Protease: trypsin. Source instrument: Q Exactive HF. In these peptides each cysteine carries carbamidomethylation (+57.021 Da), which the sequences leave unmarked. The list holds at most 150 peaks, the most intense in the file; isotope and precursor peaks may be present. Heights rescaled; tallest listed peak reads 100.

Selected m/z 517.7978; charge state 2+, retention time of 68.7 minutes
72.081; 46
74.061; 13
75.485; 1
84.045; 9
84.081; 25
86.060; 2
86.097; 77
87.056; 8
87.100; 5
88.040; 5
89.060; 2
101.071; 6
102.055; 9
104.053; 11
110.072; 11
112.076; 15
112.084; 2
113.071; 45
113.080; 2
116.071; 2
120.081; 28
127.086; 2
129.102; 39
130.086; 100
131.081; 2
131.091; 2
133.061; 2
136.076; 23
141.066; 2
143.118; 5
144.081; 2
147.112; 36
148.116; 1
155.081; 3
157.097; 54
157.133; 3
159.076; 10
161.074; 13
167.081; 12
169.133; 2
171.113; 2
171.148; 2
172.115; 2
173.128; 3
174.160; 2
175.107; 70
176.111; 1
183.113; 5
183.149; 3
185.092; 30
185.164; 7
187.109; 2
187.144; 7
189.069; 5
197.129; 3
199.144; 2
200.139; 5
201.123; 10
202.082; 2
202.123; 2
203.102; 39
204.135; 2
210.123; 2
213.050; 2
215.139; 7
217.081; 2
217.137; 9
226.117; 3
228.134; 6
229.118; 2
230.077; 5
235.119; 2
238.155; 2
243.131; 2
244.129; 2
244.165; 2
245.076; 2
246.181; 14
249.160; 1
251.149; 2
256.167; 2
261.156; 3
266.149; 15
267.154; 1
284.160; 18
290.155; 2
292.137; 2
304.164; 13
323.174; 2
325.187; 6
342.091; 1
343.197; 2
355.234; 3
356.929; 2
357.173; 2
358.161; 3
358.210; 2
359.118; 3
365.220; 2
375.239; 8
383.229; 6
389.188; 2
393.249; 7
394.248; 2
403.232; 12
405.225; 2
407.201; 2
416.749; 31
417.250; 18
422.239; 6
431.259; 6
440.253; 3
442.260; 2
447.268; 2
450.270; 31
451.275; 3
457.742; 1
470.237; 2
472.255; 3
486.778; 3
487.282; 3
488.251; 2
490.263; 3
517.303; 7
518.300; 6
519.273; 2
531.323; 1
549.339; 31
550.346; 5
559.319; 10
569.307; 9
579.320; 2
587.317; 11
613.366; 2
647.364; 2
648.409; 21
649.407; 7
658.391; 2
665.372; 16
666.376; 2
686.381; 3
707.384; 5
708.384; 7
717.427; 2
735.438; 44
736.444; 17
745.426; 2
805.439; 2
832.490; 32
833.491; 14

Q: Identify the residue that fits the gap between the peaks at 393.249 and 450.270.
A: Delta = 57.021; match: glycine (G) (residue mass 57.021).

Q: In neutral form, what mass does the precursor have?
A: 1033.581 Da, which is the difference m/z − 1.00728 multiplied by 2.

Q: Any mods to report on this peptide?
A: No modifications to list.

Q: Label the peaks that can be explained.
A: 72.081: V immonium | 74.061: a1 | 84.081: K-NH3 immonium | 120.081: F immonium | 129.102: y1-H2O | 130.086: y1-NH3 | 131.091: y1-NH3 M+1 | 147.112: y1 | 148.116: y1 M+1 | 157.097: int VG | 171.148: int VV-CO | 175.107: a2 | 176.111: a2 M+1 | 185.092: b2-H2O | 187.109: int SV | 199.144: int VV | 203.102: b2 | 246.181: y2 | 256.167: int VVG | 266.149: int PSV-H2O | 267.154: int PSV-H2O M+1 | 284.160: int PSV | 304.164: int VGF | 343.197: int SVVG | 375.239: y3-H2O | 383.229: int PSVV | 393.249: y3 | 394.248: y3 M+1 | 403.232: int VVGF | 416.749: y8^2 | 417.250: y8^2 M+1 | 440.253: int PSVVG | 450.270: y4 | 451.275: y4 M+1 | 549.339: y5 | 550.346: y5 M+1 | 587.317: int PSVVGF | 648.409: y6 | 649.407: y6 M+1 | 717.427: y7-H2O | 735.438: y7 | 736.444: y7 M+1 | 832.490: y8 | 833.491: y8 M+1

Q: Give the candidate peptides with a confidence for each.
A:
- TTPSVVGFVK: very high

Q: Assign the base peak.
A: mz=130.086; ion=y1-NH3; description=the last residue (K), charge 1+ after loss of ammonia